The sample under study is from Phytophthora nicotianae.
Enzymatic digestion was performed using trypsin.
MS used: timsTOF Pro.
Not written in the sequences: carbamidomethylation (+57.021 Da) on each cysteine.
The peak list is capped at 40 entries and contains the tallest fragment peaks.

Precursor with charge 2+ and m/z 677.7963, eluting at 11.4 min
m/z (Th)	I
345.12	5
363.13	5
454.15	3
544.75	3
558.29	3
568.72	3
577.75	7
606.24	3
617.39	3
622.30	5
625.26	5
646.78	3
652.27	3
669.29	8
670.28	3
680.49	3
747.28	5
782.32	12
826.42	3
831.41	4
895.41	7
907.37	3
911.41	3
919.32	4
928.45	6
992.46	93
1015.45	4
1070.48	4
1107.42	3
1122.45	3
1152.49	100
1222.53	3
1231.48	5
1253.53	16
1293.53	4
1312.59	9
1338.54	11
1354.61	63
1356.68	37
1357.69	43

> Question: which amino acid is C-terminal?
K (lysine).

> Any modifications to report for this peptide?
Yes, list oxidation on M8.

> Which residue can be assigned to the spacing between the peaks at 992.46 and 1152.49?
The spacing comes out at 160.03. That corresponds to cysteine (C) with carbamidomethylation, residue mass 160.03.

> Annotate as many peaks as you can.
b3-H2O+ = 345.12, b3+ = 363.13, y5-CH4SO+ = 558.29, y5+ = 622.30, precursor-NH3++ = 669.29, y6+ = 782.32, y7-CH4SO+ = 831.41, y7+ = 895.41, y8-CH4SO+ = 928.45, y8+ = 992.46, y9+ = 1152.49, y10+ = 1253.53

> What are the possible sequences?
TTCPLCNM(+15.99)DVK 99%

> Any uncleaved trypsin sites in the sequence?
None.

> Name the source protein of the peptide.
Copper transport protein (AM587_10016642, A0A0W8DJ95), residues 30 to 40; it is shared, with other genes numbering 2.

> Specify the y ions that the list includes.
y5, y6, y7, y8, y9 and y10.

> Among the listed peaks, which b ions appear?
b3.